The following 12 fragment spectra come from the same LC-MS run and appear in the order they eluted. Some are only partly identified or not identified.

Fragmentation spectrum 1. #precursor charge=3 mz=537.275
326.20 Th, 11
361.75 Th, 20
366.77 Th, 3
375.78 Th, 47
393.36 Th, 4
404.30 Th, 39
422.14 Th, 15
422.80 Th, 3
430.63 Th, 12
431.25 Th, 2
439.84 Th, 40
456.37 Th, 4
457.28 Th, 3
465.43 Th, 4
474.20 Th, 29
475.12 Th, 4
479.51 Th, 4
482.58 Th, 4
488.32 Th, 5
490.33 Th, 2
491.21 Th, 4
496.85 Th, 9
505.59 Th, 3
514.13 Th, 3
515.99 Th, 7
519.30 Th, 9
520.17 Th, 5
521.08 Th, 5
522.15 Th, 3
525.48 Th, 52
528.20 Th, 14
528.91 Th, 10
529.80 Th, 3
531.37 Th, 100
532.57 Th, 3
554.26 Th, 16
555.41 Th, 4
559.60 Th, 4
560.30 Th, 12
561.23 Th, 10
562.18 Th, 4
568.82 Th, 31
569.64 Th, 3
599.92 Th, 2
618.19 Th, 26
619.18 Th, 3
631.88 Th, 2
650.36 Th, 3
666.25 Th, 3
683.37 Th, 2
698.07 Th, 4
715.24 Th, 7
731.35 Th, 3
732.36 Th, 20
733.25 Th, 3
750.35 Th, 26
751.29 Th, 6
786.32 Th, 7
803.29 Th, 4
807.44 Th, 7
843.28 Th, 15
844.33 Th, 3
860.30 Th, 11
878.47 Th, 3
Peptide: [TMT6plex]-GPP[Oxidation]GPVGANGSP[Oxidation]GER
Reliability: more likely than not
Matched peaks: precursor-H2O+++ (531.37) | b10++ (525.48) | b6++ (375.78) | b8++ (439.84) | b7++ (404.30) | b11++ (568.82) | y4 (474.20) | b6 (750.35) | y6 (618.19) | y7 or b6-H2O (732.36) | b4 (554.26) | y9-NH3++ or y9-H2O++ (422.14) | y9-NH3 (843.28) | y9++ (430.63) | y9 (860.30) | b5++ (326.20) | y5 (561.23) | y11++ (528.91) | b9++ (496.85) | b7 (807.44) | b6 iso1 (751.29) | b4 iso1 (555.41) | y4 iso1 (475.12) | y5 iso1 (562.18) | y8 (803.29) | y9-NH3 iso1 (844.33) | y6 iso1 (619.18) | b8 (878.47)

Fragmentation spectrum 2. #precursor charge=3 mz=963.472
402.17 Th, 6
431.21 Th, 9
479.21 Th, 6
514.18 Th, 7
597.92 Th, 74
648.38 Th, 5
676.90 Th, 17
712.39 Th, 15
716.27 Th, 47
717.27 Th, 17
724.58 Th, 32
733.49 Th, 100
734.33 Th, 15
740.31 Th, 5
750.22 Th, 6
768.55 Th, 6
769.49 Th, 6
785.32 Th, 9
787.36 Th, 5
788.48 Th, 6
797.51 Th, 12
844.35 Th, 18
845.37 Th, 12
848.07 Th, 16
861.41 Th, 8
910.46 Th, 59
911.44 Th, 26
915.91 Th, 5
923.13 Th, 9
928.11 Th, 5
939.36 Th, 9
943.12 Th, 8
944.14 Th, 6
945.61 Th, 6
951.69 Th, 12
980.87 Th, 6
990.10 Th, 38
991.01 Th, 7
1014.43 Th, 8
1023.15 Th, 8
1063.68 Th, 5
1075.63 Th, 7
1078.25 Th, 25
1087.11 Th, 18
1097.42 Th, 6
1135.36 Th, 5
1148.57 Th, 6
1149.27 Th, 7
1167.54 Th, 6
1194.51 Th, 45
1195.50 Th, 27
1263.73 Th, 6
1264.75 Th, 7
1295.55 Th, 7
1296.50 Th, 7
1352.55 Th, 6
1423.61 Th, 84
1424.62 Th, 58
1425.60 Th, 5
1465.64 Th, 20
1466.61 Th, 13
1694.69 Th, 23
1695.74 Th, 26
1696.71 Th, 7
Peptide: [TMT6plex]-GDP[Oxidation]GPAGLP[Oxidation]GSQGAP[Oxidation]GTPGPVGAP[Oxidation]GDAGQR
Reliability: more likely than not
Next best: [TMT6plex]-GDPGP[Oxidation]AGLP[Oxidation]GSQGAP[Oxidation]GTPGPVGAP[Oxidation]GDAGQR [less likely]
Matched peaks for the leading candidate: y16++ (733.49) | b14 (1423.61) | y13++ (597.92) | b8 (910.46) | b14 iso1 (1424.62) | y7 (716.27) | y13 (1194.51) | y22++ (990.10) | y13 iso1 (1195.50) | b8 iso1 (911.44) | b17 iso1 (1695.74) | b23-H2O++ (1078.25) | b17 (1694.69) | y16 (1465.64) | y9 (844.35) | b23++ (1087.11) | y15++ (676.90) | y7 iso1 (717.27) | b17++ (848.07) | b14++ or a6 (712.39) | y16 iso1 (1466.61) | y18++ or b16++ (797.51) | y9 iso1 (845.37) | y4 (431.21) | b21++ (1023.15) | y19++ (861.41) | b2 (402.17) | y12 (1097.42) | b11 (1167.54) | y22-H2O++ (980.87) | y8 (787.36) | b6 (740.31) | b19-H2O++ (915.91)

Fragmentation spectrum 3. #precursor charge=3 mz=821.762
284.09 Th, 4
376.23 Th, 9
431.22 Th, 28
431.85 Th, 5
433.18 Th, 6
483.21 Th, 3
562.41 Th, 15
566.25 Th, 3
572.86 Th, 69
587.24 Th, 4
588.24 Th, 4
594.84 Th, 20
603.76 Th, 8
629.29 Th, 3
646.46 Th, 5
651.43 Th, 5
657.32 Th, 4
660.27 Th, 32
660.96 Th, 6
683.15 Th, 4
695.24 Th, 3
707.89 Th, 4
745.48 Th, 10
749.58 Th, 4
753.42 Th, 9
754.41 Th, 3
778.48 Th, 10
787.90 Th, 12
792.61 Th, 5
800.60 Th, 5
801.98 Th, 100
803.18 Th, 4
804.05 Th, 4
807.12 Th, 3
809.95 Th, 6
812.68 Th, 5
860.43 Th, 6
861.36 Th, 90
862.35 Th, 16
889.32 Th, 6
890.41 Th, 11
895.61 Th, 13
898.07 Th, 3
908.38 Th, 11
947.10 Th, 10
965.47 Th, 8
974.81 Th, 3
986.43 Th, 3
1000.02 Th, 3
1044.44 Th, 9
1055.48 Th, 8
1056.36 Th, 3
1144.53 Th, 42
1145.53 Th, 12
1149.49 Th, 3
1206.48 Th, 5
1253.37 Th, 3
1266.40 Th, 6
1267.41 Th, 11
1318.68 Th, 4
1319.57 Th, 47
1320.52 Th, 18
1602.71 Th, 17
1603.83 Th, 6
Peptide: [TMT6plex]-EGPP[Oxidation]GPQGPSGLP[Oxidation]GIP[Oxidation]GEEGK[TMT6plex]
Reliability: more likely than not
Matched peaks: b15++ (801.98) | y6 (861.36) | y9++ (572.86) | b12 (1319.57) | y9 (1144.53) | b12++ (660.27) | y6++ (431.22) | b11-H2O++ (594.84) | b12 iso1 (1320.52) | b15 (1602.71) | y6 iso1 (862.35) | y3 (562.41) | y9 iso1 (1145.53) | b7-H2O (890.41) | b7 (908.38) | y14++ (778.48) | b14++ (745.48) | b20++ or b9-H2O (1044.44) | y1 (376.23) | b8 (965.47) | b11++ (603.76) | b15 iso1 (1603.83) | y2 (433.18) | b12-H2O++ (651.43) | b11 (1206.48) | b5 (683.15) | b13-H2O++ (707.89) | b10 (1149.49) | b10-H2O++ (566.25) | y10++ (629.29)

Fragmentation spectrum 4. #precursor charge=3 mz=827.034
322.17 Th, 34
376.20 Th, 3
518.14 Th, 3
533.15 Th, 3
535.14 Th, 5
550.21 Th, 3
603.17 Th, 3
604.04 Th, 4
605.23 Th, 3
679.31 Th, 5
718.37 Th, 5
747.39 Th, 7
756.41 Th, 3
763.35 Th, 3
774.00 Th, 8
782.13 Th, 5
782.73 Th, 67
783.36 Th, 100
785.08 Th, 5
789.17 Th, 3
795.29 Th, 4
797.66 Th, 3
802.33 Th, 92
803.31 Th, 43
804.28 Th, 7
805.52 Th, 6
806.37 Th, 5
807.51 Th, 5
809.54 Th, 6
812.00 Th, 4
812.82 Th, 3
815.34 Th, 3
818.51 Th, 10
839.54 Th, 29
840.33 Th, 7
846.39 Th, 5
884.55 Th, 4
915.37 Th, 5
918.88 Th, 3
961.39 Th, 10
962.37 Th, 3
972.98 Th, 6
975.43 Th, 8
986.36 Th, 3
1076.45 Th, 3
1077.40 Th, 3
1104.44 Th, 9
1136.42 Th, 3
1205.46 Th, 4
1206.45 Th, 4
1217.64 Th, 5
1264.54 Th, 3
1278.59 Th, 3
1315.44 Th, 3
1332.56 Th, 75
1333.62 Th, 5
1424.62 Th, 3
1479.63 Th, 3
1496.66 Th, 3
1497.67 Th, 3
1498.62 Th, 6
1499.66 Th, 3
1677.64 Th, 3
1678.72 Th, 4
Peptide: [TMT6plex]-TGAC[Carbamidomethyl]QDVDEC[Carbamidomethyl]QAIPGLC[Carbamidomethyl]QGGN
Reliability: highly likely
Modifications: a TMT 6/10/11-plex tag on the N-terminus, carbamidomethylation on C4, carbamidomethylation on C10 and carbamidomethylation on C17
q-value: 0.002
Matched peaks: y8 (802.33) | b12++ (782.73) | y8 iso1 (803.31) | b13++ (839.54) | b7 (961.39) | b16++ (972.98) | y9 (915.37) | y5 (535.14) | b9 (1205.46) | b13 iso1 (1678.72) | b9 iso1 (1206.45) | b13 (1677.64) | y5-NH3 (518.14) | b7 iso1 (962.37) | b8 (1076.45) | y10 (986.36)

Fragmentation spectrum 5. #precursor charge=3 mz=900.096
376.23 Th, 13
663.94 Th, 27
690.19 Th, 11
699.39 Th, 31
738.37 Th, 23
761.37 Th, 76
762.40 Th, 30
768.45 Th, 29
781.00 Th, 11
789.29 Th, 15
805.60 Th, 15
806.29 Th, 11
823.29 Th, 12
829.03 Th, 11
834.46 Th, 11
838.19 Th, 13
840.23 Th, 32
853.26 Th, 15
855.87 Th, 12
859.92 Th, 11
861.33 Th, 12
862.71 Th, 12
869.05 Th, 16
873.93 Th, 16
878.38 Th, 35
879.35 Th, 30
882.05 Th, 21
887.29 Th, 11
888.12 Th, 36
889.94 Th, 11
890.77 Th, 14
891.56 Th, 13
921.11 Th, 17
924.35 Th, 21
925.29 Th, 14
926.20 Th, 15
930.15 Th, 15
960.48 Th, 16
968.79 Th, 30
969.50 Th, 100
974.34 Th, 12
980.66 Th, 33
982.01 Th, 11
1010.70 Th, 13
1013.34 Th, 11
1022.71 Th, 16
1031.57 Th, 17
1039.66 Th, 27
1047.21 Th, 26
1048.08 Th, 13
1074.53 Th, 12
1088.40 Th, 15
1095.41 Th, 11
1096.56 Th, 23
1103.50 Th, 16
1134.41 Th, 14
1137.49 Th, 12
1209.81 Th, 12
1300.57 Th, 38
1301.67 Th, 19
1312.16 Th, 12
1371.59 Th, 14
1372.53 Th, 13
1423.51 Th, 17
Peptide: [TMT6plex]-MIATDPDDTHAYNVADFESLSR with an M+1 precursor
Reliability: more likely than not
Matched peaks: b5 (761.37) | y11 (1300.57) | b14-H2O++ (878.38) | b16++ (980.66) | b11++ (699.39) | b5 iso1 (762.40) | y17++ (968.79) | b10++ (663.94) | y6 (738.37) | y8 (924.35) | y11 iso1 (1301.67) | b8 (1088.40) | y7 (853.26) | y14++ (805.60) | y12 (1371.59) | y8 iso1 (925.29) | y12 iso1 (1372.53) | b13++ (838.19) | y10 (1137.49) | b12++ (781.00) | b14++ (887.29) | b13-H2O++ (829.03)

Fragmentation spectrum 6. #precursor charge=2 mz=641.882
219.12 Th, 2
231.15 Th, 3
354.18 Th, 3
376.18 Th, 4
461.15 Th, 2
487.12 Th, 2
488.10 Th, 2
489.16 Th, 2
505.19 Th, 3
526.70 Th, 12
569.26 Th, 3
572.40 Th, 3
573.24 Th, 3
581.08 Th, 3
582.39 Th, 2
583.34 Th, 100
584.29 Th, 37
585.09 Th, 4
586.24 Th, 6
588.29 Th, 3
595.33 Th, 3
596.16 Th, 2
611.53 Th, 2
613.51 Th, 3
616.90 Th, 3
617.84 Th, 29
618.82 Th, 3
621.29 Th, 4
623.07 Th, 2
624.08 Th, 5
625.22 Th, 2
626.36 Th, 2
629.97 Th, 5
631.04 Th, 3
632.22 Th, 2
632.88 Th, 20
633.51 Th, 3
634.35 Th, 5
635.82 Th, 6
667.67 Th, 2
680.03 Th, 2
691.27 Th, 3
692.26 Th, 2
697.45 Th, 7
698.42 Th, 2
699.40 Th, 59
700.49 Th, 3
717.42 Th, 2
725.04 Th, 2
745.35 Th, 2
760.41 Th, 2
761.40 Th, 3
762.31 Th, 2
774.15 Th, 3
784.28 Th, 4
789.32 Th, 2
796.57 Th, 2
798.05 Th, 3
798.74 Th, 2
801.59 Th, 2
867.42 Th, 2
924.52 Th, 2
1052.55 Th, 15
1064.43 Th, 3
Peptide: [TMT6plex]-EQVLPAGQIV
Reliability: almost certain
Modifications: a TMT 6/10/11-plex tag on the N-terminus
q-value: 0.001
Protein's organism: Homo sapiens
Matched peaks: b4 (699.40) | y6 (584.29) | precursor-H2O++ (632.88) | b8 (1052.55) | y7 (697.45) | b3 (586.24) | b3-NH3 (569.26) | y2 (231.15) | b4 iso1 (700.49) | y7 iso1 (698.42)

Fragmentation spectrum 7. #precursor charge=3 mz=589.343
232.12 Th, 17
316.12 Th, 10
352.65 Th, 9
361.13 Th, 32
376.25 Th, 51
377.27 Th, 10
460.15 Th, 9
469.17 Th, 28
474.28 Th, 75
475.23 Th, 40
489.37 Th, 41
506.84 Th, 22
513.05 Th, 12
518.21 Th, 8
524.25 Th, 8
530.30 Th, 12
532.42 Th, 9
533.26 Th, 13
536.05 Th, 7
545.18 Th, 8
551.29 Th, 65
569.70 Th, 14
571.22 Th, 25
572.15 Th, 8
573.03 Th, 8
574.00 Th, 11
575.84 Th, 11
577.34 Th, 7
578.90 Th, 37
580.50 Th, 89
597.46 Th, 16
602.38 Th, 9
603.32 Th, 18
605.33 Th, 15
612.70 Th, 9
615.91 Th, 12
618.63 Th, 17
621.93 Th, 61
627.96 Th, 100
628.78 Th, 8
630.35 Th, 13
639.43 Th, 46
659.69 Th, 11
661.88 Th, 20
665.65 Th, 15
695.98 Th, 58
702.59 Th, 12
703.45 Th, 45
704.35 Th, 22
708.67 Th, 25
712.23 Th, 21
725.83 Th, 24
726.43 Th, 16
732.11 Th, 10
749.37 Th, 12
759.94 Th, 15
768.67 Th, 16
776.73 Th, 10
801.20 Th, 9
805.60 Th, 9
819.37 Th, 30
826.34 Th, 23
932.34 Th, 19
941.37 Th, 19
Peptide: DVTPPPETEVVLIK[TMT6plex]
Reliability: almost certain
Modifications: a TMT 6/10/11-plex tag on K14
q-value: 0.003
Protein's organism: Homo sapiens
Matched peaks: y8++ (580.50) | b13++ (695.98) | y1 (376.25) | b12++ (639.43) | y2 (489.37) | y11++ (725.83) | y13++ (826.34) | b10++ (533.26) | b3 (316.12) | y12++ (776.73) | y1 iso1 (377.27) | y3 (602.38)

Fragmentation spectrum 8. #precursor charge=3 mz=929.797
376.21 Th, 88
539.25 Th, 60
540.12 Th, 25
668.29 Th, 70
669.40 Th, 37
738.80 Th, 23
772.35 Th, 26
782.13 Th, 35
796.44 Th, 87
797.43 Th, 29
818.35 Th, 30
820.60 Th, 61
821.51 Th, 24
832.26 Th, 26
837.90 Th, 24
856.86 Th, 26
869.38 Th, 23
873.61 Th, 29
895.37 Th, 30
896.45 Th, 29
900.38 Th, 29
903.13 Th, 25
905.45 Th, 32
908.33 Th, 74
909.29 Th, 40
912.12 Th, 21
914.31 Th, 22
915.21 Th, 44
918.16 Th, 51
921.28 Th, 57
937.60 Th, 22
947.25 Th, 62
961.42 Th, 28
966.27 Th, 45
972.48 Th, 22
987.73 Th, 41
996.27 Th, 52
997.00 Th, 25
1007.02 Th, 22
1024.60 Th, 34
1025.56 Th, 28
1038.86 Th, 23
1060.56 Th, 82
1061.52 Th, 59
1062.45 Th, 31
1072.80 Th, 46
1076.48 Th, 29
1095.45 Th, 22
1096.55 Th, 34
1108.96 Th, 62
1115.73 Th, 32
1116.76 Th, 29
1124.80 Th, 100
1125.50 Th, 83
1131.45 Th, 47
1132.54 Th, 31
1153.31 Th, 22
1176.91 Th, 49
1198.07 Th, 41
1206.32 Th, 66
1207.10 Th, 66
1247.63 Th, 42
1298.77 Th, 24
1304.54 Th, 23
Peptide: [TMT6plex]-TATSLDLEWDNSEAEVQEYK[TMT6plex] with an M+1 precursor
Reliability: about even
Next best: [TMT6plex]-TATSLDLEWDN[Deamidated]SEAEVQEYK[TMT6plex] [less likely]
Matched peaks for the leading candidate: b18++ (1124.80) | y1 (376.21) | y4 (796.44) | b8 (1060.56) | y3 (668.29) | b19++ (1206.32) | y2 (539.25) | b8 iso1 (1061.52) | b16++ (996.27) | y3 iso1 (669.40) | b12++ (782.13) | y6 (1024.60) | y5 (895.37) | b6 (818.35) | y4 iso1 (797.43) | y2 iso1 (540.12) | b11++ (738.80) | b15-H2O++ (937.60) | y7 (1095.45)

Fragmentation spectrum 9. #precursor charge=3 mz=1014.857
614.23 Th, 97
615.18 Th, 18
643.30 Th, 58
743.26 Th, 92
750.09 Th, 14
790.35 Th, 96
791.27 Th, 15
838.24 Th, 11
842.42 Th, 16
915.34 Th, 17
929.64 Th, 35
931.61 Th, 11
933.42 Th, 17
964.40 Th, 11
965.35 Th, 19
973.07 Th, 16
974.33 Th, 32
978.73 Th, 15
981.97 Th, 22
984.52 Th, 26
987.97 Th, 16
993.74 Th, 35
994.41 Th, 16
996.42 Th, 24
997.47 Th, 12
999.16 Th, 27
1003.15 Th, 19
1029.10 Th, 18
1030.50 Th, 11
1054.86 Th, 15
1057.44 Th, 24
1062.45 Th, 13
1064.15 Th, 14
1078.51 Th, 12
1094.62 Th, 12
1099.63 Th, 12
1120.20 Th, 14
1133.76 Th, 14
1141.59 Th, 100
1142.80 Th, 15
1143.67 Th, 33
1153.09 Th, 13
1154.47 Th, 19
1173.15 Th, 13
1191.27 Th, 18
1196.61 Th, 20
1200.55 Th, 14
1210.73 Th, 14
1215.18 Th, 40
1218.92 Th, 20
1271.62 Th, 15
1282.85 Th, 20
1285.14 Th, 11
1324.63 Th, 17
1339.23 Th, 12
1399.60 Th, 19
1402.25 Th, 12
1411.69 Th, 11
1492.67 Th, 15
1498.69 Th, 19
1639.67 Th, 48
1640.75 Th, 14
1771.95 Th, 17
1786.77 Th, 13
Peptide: [TMT6plex]-DQAVFPQN[Deamidated]GLVVSSVDVQSVEPVDQR
Reliability: highly likely
Next best: [TMT6plex]-DQAVFPQ[Deamidated]NGLVVSSVDVQSVEPVDQR [less likely]
Modifications: a TMT 6/10/11-plex tag on the N-terminus and deamidation on N8
Protein's organism: Homo sapiens
Matched peaks for the leading candidate: b20-H2O++ (1141.59) | y5 (614.23) | b5 (790.35) | y6 (743.26) | b4 (643.30) | b21++ (1215.18) | b17++ (993.74) | b17-H2O++ (984.52) | y9 (1057.44) | b11 (1399.60) | b12 (1498.69) | y5 iso1 (615.18) | b15 (1771.95) | y7 (842.42) | b5 iso1 (791.27) | y11 (1271.62) | y22++ (1200.55) | y20++ (1078.51)

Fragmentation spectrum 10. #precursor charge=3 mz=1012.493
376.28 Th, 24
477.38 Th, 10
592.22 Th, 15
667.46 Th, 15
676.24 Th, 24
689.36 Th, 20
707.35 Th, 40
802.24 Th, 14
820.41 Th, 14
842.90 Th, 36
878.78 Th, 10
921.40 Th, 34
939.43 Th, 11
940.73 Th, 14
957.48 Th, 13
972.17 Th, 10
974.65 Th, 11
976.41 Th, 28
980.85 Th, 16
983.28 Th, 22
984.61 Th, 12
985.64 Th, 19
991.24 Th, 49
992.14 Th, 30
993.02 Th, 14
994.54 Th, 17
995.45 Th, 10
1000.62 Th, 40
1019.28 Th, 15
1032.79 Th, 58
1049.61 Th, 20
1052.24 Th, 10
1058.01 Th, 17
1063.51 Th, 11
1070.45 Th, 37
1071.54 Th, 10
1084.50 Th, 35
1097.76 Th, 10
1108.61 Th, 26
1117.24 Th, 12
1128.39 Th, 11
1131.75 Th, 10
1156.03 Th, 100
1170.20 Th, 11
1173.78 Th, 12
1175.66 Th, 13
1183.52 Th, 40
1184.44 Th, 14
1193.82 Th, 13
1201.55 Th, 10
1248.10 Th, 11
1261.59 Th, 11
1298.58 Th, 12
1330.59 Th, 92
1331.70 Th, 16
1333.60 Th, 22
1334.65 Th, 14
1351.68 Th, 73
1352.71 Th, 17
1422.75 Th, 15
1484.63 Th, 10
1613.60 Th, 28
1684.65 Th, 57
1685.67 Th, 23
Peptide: [TMT6plex]-DYC[Carbamidomethyl]GTMIIDGEEAPVAYTLDDTK[TMT6plex]
Reliability: almost certain
Modifications: a TMT 6/10/11-plex tag on the N-terminus, carbamidomethylation on C3 and a TMT 6/10/11-plex tag on K23
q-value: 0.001
Protein's organism: Homo sapiens
Matched peaks: y19++ (1156.03) | b22++ (1330.59) | y10 (1351.68) | b13 (1684.65) | b8 (1183.52) | y4 (707.35) | b7 (1070.45) | b13++ (842.90) | y7 (1084.50) | y6 (921.40) | b16++ (976.41) | b12 (1613.60) | b18++ (1108.61) | y1 (376.28) | b13 iso1 (1685.67) | y10-H2O (1333.60) | y4-H2O (689.36) | b17++ (1058.01) | y10 iso1 (1352.71) | y3 (592.22) | y11 (1422.75) | b8 iso1 (1184.44) | y5 (820.41) | b6 (957.48) | y20-H2O++ (1175.66) | b9 (1298.58) | b6-H2O (939.43) | b7 iso1 (1071.54) | b11 (1484.63) | y2 (477.38)

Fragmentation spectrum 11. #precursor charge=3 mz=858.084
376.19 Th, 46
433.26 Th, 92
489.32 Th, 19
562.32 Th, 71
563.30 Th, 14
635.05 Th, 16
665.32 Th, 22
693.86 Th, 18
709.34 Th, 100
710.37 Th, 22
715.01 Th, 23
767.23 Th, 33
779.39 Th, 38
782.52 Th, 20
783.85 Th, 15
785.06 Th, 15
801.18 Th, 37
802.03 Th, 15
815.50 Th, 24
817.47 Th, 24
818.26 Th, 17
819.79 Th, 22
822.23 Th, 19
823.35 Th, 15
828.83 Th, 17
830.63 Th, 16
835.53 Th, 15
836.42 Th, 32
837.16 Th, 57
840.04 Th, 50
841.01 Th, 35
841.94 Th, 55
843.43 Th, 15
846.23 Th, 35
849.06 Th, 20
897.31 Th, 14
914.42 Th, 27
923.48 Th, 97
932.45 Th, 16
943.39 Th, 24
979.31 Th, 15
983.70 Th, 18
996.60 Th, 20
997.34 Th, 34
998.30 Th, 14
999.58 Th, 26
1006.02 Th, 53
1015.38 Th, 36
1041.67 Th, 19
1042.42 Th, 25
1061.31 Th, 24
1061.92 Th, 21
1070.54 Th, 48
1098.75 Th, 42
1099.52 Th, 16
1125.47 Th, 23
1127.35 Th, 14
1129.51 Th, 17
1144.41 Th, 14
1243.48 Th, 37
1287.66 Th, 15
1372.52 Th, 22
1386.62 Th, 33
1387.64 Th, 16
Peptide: ENSPFLNNVEVEQESFFEGK[TMT6plex]
Reliability: almost certain
Modifications: a TMT 6/10/11-plex tag on K20
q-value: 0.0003
Protein's organism: Homo sapiens
Matched peaks: y4 (709.34) | b16-H2O++ (923.48) | y2 (433.26) | y3 (562.32) | b17++ (1006.02) | b18++ (1070.54) | y1 (376.19) | b19++ (1098.75) | y11++ (779.39) | b11 (1243.48) | b9 (1015.38) | y15++ (999.58) | y6 or y14++ (943.39) | b14++ (815.50) | y10++ (715.01) | y4 iso1 (710.37) | y9++ (665.32) | b12 (1372.52) | y12++ (828.83) | b16++ (932.45) | b10 (1144.41) | y3 iso1 (563.30)

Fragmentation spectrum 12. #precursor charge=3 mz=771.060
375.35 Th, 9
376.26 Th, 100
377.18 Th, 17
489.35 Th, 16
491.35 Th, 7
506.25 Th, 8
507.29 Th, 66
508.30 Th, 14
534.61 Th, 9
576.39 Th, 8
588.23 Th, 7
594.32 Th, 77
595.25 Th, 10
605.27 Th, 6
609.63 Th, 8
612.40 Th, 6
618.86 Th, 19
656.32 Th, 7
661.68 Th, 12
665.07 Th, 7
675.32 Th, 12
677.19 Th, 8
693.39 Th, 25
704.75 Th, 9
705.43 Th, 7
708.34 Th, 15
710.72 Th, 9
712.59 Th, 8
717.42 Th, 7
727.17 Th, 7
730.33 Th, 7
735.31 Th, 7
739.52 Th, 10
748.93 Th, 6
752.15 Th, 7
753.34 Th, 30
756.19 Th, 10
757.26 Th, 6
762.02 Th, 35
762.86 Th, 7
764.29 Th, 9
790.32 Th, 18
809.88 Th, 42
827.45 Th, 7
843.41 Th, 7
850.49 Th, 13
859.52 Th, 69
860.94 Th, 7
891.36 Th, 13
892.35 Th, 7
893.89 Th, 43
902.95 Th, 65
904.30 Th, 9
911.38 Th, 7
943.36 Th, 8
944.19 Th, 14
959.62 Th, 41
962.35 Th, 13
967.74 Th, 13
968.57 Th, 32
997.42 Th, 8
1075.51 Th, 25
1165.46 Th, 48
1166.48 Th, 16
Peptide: SEMEEALTAITEELAVSMK[TMT6plex]
Reliability: almost certain
Modifications: a TMT 6/10/11-plex tag on K19
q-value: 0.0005
Protein's organism: Homo sapiens
Matched peaks: y1 (376.26) | y3 (594.32) | b16++ (859.52) | y2 (507.29) | b17++ (902.95) | b17-H2O++ (893.89) | b15++ (809.88) | b18-H2O++ (959.62) | b18++ (968.57) | y4 (693.39) | b10 (1075.51) | y9++ (618.86) | b7 (790.32) | y1 iso1 (377.18) | y2-H2O (489.35) | y2 iso1 (508.30) | b9 (962.35) | b8 (891.36) | b16-H2O++ (850.49) | y10++ or y4-H2O (675.32) | y3 iso1 (595.25) | y5 (764.29) | y11++ (710.72) | y3-H2O (576.39) | b6 (677.19) | b5-H2O (588.23) | b8 iso1 (892.35)

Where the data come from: Sample organism: Homo sapiens. Proteins were proteolysed with trypsin. MS instrument: Orbitrap Fusion | fragmentation: CID. Fragments were measured at unit resolution, so match them within 0.5 m/z.